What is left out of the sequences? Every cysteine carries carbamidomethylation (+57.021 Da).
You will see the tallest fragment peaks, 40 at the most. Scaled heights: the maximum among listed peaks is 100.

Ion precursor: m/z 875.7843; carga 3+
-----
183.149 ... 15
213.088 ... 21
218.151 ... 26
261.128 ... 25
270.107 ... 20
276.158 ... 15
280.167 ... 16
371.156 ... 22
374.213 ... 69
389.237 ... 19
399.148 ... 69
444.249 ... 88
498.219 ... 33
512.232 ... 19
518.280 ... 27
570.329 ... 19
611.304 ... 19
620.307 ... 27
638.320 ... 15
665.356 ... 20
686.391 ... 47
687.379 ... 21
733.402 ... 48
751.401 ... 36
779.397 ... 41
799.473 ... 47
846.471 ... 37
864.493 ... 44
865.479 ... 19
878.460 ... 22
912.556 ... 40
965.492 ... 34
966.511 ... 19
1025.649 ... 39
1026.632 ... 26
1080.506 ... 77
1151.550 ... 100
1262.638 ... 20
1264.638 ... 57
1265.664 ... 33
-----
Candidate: M[Oxidation]LIYTILPDGEVIADSVNFEIEK - high
Calculated mass: 2624.3295 Da
Precursor error: +0.6 ppm
Share of listed intensity explained: 64%
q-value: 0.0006
Measured neutral mass: 2624.331 Da
Ion assignments:
| m/z | ion |
|---|---|
| 213.088 | int PD |
| 261.128 | b2+ |
| 270.107 | int PDG |
| 276.158 | y2+ |
| 374.213 | b3+ |
| 389.237 | y3+ |
| 399.148 | int PDGE |
| 498.219 | int PDGEV |
| 518.280 | y4+ |
| 611.304 | int PDGEVI |
| 620.307 | b5-H2O+ |
| 638.320 | b5+ |
| 665.356 | y5+ |
| 733.402 | b6-H2O+ |
| 751.401 | b6+ |
| 779.397 | y6+ |
| 846.471 | b7-H2O+ |
| 864.493 | b7+ |
| 878.460 | y7+ |
| 965.492 | y8+ |
| 1080.506 | y9+ |
| 1151.550 | y10+ |
| 1262.638 | b11+ |
| 1264.638 | y11+ |

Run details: organism=Mus musculus. Sample details: material: plasma-derived exosomes; treatment: untreated. The peptides come from proteins digested with trypsin. Data acquired on Q Exactive.